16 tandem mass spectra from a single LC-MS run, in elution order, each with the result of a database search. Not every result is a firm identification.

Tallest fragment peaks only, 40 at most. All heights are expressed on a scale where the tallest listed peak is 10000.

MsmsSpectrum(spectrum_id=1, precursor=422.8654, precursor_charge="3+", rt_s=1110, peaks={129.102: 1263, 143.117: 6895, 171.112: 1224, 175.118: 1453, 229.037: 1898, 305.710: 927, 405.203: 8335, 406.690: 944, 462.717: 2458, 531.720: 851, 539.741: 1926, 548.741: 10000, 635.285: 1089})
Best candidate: GLGDDHRPEDR (confidence 0.90)
Mass error: -0.4 ppm
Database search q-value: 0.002
Peaks accounted for: 143.12 = a2 | 171.11 = b2 | 175.12 = y1 | 405.20 = y6++ | 462.72 = y7++ | 539.74 = y9-H2O++ | 548.74 = y9++

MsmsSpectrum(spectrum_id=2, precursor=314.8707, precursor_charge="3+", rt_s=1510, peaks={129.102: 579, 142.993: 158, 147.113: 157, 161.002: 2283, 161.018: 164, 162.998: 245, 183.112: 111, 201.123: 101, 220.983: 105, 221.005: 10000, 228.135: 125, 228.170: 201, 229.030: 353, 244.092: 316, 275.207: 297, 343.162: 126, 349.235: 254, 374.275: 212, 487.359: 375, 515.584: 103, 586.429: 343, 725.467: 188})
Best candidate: LNEVIVKK (confidence 0.90)
Mass error: -0.7 ppm
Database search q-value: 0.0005
Peaks accounted for: 129.10 = y1-H2O | 147.11 = y1 | 228.14 = b2 | 275.21 = y2 | 349.24 = y6-H2O++ | 374.28 = y3 | 487.36 = y4 | 586.43 = y5

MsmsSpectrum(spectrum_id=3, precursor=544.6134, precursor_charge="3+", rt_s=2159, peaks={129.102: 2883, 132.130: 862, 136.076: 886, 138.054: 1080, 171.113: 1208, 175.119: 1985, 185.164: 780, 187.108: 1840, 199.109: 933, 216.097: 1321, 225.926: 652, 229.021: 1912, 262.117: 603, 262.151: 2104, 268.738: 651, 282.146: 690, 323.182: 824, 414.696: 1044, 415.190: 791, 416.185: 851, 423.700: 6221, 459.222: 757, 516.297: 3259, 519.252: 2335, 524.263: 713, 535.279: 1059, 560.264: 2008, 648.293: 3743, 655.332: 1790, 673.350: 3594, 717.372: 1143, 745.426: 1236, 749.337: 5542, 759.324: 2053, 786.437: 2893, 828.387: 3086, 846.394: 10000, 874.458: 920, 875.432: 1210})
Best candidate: SQDKTLLPTEQESR (confidence 0.99)
Mass error: +1.3 ppm
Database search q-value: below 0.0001
Peaks accounted for: 171.11 = PT-CO internal | 175.12 = y1 | 199.11 = PT internal | 216.10 = b2 | 262.15 = y2 | 414.70 = y7-H2O++ | 415.19 = y7-NH3++ | 423.70 = y7++ | 459.22 = b4 | 519.25 = y4 | 560.26 = b5 | 648.29 = y5 | 655.33 = b6-H2O | 673.35 = b6 | 749.34 = y6 | 786.44 = b7 | 828.39 = y7-H2O | 846.39 = y7

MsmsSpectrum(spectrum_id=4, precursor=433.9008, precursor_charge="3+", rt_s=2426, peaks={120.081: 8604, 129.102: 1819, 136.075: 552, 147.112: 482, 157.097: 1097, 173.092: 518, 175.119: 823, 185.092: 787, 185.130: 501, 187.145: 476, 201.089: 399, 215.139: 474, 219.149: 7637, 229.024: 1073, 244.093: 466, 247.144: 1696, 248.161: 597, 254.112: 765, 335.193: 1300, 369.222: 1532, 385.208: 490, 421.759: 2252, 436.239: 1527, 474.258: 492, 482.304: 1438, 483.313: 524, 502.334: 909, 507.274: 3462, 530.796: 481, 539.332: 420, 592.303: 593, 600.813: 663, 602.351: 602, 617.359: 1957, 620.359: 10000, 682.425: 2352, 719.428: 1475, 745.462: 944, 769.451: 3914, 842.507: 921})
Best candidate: VNEDPKDTLLR (confidence 0.90)
Mass error: -1.9 ppm
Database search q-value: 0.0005
Peaks accounted for: 175.12 = y1 | 421.76 = y7++ | 502.33 = y4 | 592.30 = y10-NH3++ | 600.81 = y10++ | 617.36 = y5 | 745.46 = y6 | 842.51 = y7
Likely also present: FVIATSTK, 2+, precursor 433.75. Ions: 147.11 = y1 | 247.14 = b2 | 248.16 = y2 | 335.19 = y3 | 436.24 = y4 | 507.27 = y5 | 620.36 = y6 | 719.43 = y7

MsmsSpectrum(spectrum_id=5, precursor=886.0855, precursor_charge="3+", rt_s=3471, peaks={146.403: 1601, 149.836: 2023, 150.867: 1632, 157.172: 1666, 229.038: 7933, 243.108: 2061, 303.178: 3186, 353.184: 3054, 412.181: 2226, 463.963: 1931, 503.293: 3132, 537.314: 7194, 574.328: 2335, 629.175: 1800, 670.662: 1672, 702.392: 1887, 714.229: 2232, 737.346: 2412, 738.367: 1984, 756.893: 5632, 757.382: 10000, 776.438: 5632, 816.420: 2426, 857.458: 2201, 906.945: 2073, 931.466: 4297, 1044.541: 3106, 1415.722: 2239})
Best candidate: ELQAEGSEPSVNQDQLDNQATVQR (confidence 0.90)
Mass error: -1.0 ppm
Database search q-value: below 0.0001
Peaks accounted for: 303.18 = y2 | 353.18 = b3-H2O | 503.29 = y4 | 574.33 = y5 | 702.39 = y6 | 816.42 = y7 | 906.95 = y16++ | 931.47 = y8 | 1044.54 = y9

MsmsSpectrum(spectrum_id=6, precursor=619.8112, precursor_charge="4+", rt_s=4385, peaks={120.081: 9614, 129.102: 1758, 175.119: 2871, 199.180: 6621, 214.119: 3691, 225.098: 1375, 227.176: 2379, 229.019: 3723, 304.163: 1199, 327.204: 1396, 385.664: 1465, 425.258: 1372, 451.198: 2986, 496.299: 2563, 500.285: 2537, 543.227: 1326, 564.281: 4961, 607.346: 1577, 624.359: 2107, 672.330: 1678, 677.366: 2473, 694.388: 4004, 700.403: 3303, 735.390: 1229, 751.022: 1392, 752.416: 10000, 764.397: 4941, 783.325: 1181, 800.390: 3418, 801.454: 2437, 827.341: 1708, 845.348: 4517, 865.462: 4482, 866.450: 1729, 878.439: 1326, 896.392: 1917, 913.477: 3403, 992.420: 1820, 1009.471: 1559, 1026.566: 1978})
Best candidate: LLLDEHGAC[Carbamidomethyl]LSAEDSLGAQALHR (confidence 0.90)
Mass error: -0.8 ppm
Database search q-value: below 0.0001
Peaks accounted for: 175.12 = y1 | 199.18 = a2 | 227.18 = b2 | 425.26 = y3 | 496.30 = y4 | 624.36 = y5 | 735.39 = y7-NH3 | 752.42 = y7 | 878.44 = y17++ | 1009.47 = b9
Likely also present: VNIIQFGTGYK, 2+, precursor 620.34. Ions: 214.12 = b2 | 327.20 = b3 | 800.39 = y7 | 913.48 = y8 | 1026.57 = y9

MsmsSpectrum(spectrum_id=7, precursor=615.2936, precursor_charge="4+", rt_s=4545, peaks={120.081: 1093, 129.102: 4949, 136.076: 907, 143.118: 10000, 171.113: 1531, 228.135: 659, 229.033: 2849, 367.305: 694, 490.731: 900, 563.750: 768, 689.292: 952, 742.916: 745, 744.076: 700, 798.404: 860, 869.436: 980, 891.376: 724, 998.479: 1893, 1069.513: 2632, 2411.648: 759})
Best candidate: GIGGMKPSMSDTNLAEAGHFFYK (confidence 0.90)
Mass error: -0.2 ppm
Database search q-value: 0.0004
Peaks accounted for: 120.08 = immonium F | 129.10 = y1-H2O | 136.08 = immonium Y | 143.12 = a2 | 171.11 = b2 | 228.14 = b3 | 490.73 = y8-H2O++ | 798.40 = y6 | 869.44 = y7 | 998.48 = y8 | 1069.51 = y9

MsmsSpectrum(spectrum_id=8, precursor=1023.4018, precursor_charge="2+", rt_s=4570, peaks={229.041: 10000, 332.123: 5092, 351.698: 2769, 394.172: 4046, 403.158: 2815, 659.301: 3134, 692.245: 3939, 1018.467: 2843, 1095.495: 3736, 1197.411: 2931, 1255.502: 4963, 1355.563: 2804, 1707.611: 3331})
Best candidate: [Gln->pyro-Glu]-QGYAC[Carbamidomethyl]EVC[Carbamidomethyl]SFAC[Carbamidomethyl]HVSC[Carbamidomethyl]K (confidence 0.90)
Mass error: -0.5 ppm
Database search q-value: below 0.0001
Peaks accounted for: 332.12 = b3 | 394.17 = y3 | 403.16 = b4 | 692.25 = b6 | 1255.50 = y10

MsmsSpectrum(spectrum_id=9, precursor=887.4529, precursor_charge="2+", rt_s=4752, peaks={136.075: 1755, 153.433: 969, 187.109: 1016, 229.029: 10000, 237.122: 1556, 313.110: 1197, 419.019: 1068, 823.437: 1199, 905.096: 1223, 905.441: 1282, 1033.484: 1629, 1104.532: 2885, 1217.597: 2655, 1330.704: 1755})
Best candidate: NESILLAQEISNEASR (confidence 0.90)
Mass error: +0.4 ppm
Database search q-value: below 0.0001
Peaks accounted for: 313.11 = b3-H2O | 905.44 = y8 | 1033.48 = y9 | 1104.53 = y10 | 1217.60 = y11 | 1330.70 = y12

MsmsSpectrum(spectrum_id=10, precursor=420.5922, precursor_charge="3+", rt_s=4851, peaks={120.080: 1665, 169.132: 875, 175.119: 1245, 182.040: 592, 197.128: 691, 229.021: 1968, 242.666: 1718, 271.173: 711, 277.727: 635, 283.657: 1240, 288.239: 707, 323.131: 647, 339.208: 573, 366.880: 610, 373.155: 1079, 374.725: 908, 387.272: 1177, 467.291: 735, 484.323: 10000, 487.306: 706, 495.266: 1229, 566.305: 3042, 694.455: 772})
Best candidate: APLHFPIPVIR (confidence 0.90)
Mass error: -0.2 ppm
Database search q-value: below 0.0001
Peaks accounted for: 120.08 = immonium F | 169.13 = PV-CO internal | 175.12 = y1 | 197.13 = PV internal | 242.67 = y4++ | 271.17 = y2-NH3 | 283.66 = b5++ | 387.27 = y3 | 467.29 = y4-NH3 | 484.32 = y4 | 566.31 = b5 | 694.46 = y6

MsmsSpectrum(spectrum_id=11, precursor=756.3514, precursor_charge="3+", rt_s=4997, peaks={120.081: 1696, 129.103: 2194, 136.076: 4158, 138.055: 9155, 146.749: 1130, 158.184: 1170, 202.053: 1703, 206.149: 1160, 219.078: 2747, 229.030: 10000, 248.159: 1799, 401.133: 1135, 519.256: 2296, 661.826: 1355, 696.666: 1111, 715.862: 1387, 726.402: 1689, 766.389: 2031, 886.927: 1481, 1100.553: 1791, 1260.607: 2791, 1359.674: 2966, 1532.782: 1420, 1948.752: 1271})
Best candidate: AM[Oxidation]SDDTVTAVC[Carbamidomethyl]C[Carbamidomethyl]TLHEVITK (confidence 0.90)
Mass error: +1.9 ppm
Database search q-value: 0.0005
Peaks accounted for: 129.10 = y1-H2O | 219.08 = b2 | 248.16 = y2 | 715.86 = y12++ | 726.40 = y6 | 766.39 = y13++ | 1260.61 = y10 | 1359.67 = y11

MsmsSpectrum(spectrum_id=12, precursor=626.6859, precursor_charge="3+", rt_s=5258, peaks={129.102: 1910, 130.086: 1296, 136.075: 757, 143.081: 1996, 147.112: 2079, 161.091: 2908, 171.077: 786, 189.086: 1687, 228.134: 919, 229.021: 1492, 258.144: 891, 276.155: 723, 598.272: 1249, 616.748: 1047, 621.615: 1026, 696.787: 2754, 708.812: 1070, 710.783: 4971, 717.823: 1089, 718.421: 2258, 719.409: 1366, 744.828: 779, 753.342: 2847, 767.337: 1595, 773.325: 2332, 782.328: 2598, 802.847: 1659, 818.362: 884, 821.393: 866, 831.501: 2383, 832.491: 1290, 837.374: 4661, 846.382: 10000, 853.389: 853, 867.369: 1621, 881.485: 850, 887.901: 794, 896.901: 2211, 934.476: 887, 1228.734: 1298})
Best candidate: VQVDAHGNILLSTLEIR (confidence 0.90)
Mass error: -0.6 ppm
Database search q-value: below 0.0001
Peaks accounted for: 228.13 = b2 | 718.42 = y6 | 821.39 = b8 | 831.50 = y7 | 881.49 = y16-NH3++ | 934.48 = b9 | 1228.73 = y11

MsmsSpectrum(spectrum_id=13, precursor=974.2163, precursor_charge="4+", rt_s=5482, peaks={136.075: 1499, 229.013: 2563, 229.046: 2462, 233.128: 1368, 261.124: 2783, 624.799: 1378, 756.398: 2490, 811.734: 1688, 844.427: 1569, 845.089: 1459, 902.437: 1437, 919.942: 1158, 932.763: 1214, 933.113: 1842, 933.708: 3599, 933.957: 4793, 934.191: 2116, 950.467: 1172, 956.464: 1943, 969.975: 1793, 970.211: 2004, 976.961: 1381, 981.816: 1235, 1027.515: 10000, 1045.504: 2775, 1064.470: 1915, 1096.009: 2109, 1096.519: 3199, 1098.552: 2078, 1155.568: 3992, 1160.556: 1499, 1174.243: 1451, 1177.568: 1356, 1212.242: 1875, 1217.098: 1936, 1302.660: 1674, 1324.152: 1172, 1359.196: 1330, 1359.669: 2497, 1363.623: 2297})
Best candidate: YPLGDGC[Carbamidomethyl]STLLADVLQTHNAAFQEHGAPSSPGTAPASR (confidence 0.90)
Mass error: -2.0 ppm
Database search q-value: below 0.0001
Peaks accounted for: 136.08 = immonium Y | 233.13 = a2 | 261.12 = b2 | 756.40 = y8 | 844.43 = y25+++ | 919.94 = y19++ | 932.76 = b26+++ | 956.46 = b27+++ | 969.98 = prec-NH3++++ | 976.96 = y20++ | 981.82 = y29+++ | 1027.52 = y11 | 1045.50 = y21++ | 1064.47 = b10 | 1096.01 = y22++ | 1096.52 = y22++ isotope | 1098.55 = y12 | 1155.57 = y13 | 1174.24 = y35+++ | 1177.57 = b11 | 1363.62 = b13

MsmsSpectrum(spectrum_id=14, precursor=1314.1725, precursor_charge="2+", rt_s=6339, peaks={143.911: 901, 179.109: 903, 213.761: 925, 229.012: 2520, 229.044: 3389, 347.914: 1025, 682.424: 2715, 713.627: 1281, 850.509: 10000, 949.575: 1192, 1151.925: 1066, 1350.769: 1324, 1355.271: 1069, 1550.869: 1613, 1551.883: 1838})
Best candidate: LAC[Carbamidomethyl]C[Carbamidomethyl]SLDGSISLC[Carbamidomethyl]QLVPAPPTVLR (confidence 0.60) or something unlisted (confidence 0.40)
Peaks accounted for: 682.42 = y6 | 850.51 = y8 | 949.58 = y9 | 1350.77 = y12 | 1550.87 = y14 | 1551.88 = y14 isotope

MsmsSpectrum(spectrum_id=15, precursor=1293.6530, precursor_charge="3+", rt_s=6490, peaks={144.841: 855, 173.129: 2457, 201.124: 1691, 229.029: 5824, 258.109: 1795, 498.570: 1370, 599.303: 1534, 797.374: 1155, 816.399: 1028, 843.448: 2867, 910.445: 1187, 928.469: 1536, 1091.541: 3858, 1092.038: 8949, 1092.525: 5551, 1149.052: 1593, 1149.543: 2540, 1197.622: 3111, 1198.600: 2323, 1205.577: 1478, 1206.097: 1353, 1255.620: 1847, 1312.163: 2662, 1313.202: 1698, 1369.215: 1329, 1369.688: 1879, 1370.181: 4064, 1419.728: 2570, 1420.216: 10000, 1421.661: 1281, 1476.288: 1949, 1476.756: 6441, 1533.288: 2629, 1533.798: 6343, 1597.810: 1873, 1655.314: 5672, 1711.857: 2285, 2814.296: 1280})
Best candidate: SLEQLDELITDLVIDSRPTAGQASEPAADC[Carbamidomethyl]LGPQLR (confidence 0.90)
Mass error: +0.1 ppm
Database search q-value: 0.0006
Peaks accounted for: 173.13 = a2 | 201.12 = b2 | 258.11 = AAD internal | 599.30 = y11++ | 797.37 = b7-H2O | 843.45 = y7 | 910.45 = b8-H2O | 928.47 = b8 | 1091.54 = y21++ | 1092.04 = y21++ isotope | 1149.05 = y22++ | 1197.62 = y11 | 1205.58 = y23++ | 1419.73 = y27++ | 1655.31 = b31++

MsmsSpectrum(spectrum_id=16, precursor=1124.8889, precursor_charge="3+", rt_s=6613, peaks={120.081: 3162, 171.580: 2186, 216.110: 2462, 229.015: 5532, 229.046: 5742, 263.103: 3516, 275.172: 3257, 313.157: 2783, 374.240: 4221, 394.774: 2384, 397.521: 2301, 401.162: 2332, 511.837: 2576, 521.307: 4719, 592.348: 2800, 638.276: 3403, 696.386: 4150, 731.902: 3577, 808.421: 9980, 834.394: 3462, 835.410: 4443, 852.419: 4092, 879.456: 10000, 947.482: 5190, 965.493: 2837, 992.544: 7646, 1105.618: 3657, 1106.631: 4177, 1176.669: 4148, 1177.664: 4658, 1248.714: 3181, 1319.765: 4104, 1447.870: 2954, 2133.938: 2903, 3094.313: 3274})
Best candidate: EVFDFLTILQC[Carbamidomethyl]C[Carbamidomethyl]PTSDGAAAAILASEAFVQK (confidence 0.90)
Mass error: +0.9 ppm
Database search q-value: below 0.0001
Peaks accounted for: 120.08 = immonium F | 263.10 = FD internal | 275.17 = y2 | 374.24 = y3 | 521.31 = y4 | 592.35 = y5 | 638.28 = b5 | 808.42 = y7 | 834.39 = b7-H2O | 852.42 = b7 | 879.46 = y8 | 947.48 = b8-H2O | 965.49 = b8 | 992.54 = y9 | 1105.62 = y10 | 1176.67 = y11 | 1177.66 = y11 isotope

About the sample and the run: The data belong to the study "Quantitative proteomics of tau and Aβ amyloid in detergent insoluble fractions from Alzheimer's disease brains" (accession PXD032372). The biological source of the sample is Homo sapiens. Experimental condition: material: frontal cortex; clinical group: Alzheimer's disease. The sample was digested using trypsin. Mass spectrometer: Orbitrap Eclipse. Fragmentation method: HCD.